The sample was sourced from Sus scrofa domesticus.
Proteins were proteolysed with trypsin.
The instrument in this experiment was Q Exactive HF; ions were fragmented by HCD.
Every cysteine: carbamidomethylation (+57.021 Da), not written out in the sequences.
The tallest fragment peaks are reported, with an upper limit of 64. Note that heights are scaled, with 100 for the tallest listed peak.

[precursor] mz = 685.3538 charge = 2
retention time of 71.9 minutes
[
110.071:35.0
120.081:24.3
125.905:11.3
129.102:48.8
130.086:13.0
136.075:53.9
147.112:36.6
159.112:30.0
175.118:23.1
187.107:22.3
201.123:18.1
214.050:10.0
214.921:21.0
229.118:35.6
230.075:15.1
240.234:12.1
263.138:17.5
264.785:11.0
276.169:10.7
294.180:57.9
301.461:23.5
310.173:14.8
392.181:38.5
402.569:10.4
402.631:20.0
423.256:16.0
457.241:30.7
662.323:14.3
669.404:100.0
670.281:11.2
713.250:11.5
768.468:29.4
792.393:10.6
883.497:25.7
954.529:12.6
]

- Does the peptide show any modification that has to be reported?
  No, none to report.

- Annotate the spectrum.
  175.118 [y1], 669.404 [y6], 768.468 [y7], 883.497 [y8], 954.529 [y9], 187.107 [b2], 159.112 [a2]

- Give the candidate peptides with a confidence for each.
  SVNDADVPQGVIR
ID confidence: 0.99

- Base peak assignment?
  The peak at m/z 669.404 is the ion y6, which here means the last 6 residues (PQGVIR), charge 1+.

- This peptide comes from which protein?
  Rho GTPase-activating protein 18 (ARHGAP18, A0A0B8S0B9), residues 569 to 581.

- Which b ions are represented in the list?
  b2.

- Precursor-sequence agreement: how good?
  The error is -4.9 ppm, given a calculated m/z of 685.3571.